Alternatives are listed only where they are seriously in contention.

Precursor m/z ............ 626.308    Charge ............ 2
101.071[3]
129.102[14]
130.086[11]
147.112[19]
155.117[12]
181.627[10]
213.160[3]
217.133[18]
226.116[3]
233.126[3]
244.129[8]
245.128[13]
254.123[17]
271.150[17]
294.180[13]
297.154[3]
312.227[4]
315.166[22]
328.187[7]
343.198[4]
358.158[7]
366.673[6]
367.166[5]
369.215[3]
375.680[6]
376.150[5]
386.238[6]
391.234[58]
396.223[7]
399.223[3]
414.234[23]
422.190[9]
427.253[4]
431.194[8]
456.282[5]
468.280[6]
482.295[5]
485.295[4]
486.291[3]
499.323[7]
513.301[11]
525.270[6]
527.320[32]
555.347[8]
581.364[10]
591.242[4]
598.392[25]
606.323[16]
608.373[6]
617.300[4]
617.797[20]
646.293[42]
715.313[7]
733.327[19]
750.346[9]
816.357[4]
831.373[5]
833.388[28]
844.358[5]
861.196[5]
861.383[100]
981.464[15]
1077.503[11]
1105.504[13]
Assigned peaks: 101.071 immonium Q, 129.102 y1-H2O, 130.086 y1-NH3, 147.112 y1, 217.133 internal PF-CO, 226.116 internal QP, 245.128 internal PF, 254.123 b2-NH3, 271.150 b2, 294.180 y2, 358.158 b6-H2O(2+), 367.166 b6(2+), 376.150 internal PYD, 391.234 y3, 422.190 b7-H2O(2+), 431.194 b7(2+), 591.242 internal PYDSQ, 606.323 y5, 617.300 prec-H2O(2+), 617.797 prec-NH3(2+), 646.293 b5, 715.313 b6-H2O, 733.327 b6, 833.388 a7, 844.358 b7-NH3, 861.383 b7, 981.464 y8, 1077.503 a9, 1105.504 b9
ID: NRPYDSQPFK (0.99)
Modified residues: none | Matched intensity: 64% | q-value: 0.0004 | Neutral mass: 1250.601 Da | Residues the ladder does not order: N1-R2, P3-D5

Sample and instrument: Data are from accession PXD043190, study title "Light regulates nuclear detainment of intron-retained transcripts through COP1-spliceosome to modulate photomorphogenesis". The sample under study is from Arabidopsis thaliana. Sample details: genotype: DCS2 overexpression (YFP tag); treatment: immunoprecipitation bait DCS2 (YFP tag). Peptides were generated by digestion with trypsin. Note that the data were acquired on Orbitrap Fusion with HCD fragmentation.